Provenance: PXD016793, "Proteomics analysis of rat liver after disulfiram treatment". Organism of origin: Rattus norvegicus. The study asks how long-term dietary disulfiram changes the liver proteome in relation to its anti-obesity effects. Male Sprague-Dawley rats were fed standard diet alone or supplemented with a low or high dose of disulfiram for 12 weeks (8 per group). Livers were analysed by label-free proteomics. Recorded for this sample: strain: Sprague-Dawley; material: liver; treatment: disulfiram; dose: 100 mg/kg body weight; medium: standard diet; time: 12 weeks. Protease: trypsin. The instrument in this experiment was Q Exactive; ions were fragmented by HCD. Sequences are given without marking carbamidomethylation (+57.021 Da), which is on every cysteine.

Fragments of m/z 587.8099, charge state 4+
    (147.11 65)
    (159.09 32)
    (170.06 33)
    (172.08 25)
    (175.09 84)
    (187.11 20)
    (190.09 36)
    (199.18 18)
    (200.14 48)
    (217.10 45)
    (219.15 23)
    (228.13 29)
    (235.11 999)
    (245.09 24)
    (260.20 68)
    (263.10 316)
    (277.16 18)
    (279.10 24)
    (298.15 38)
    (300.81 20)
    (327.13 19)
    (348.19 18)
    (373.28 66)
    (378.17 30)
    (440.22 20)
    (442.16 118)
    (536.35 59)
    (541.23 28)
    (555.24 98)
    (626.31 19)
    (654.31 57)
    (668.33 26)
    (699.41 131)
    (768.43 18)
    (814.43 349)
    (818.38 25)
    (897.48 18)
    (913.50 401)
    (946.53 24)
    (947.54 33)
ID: WKGPSFDVQVGLHELLGHGSGK
Reliability: 60%
Other candidates: none in contention
Precursor neutral mass: 2347.210 Da
What each peak is: 147.11 = y1, 348.19 = y4, 768.43 = y8, 897.48 = y9, 818.38 = b7, 187.11 = y2-NH3, 814.43 = y16-H2O++, 298.15 = b2-NH3, 159.09 = W immonium